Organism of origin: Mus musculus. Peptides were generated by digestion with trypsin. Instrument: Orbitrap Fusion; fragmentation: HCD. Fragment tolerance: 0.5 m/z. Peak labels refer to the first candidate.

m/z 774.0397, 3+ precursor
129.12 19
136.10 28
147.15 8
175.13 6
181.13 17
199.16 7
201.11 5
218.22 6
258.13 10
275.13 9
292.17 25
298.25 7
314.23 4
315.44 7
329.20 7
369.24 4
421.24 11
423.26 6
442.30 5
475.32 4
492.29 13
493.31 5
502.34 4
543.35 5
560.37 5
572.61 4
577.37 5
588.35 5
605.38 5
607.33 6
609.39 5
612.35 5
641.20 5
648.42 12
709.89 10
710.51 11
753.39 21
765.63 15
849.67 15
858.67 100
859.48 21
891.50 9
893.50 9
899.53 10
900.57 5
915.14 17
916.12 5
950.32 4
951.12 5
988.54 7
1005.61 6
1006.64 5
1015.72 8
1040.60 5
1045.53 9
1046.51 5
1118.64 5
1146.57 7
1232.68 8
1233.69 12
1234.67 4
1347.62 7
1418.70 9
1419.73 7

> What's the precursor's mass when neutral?
Result 2319.097 Da; calc: (m/z − 1.00728) × 3.

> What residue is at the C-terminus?
K = lysine.

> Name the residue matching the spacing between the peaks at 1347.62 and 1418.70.
The observed gap, 71.08, agrees with the residue mass of alanine (A), 71.04.

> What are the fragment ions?
- y18++, 858.67
- Imm-Y, 136.10
- b2, 292.17
- y1-H2O, 129.12
- y19++, 915.14
- y18-H2O++, 849.67
- b4, 492.29
- y13, 1233.69
- b3, 421.24
- y15++, 709.89
- y3-NH3, 258.13
- y3 or b2-NH3, 275.13
- y15, 1418.70
- y11, 1045.53
- y9, 891.50
- y1, 147.15
- y10, 988.54
- y12, 1146.57
- y14, 1347.62
- y15 isotope, 1419.73
- y2, 218.22
- b5, 605.38
- a5, 577.37
- y2-NH3, 201.11
- y6, 612.35
- y11 isotope, 1046.51
- b4 isotope, 493.31
- b4-NH3, 475.32
- y13 isotope, 1234.67

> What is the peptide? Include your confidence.
YQEALPTVANSTGPHAASCFGAK (confidence 0.99)

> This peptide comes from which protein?
Catenin delta-1 (Ctnnd1, P30999), residues 600 to 622 (other genes whose proteins hold it: 2).

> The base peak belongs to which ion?
mz=858.67; ion=y18++; description=the last 18 residues (PTVANSTGPHAASCFGAK), charge 2+

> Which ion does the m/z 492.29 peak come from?
Ion: b4. m/z: 492.29. Corresponds to the first 4 residues (YQEA), charge 1+.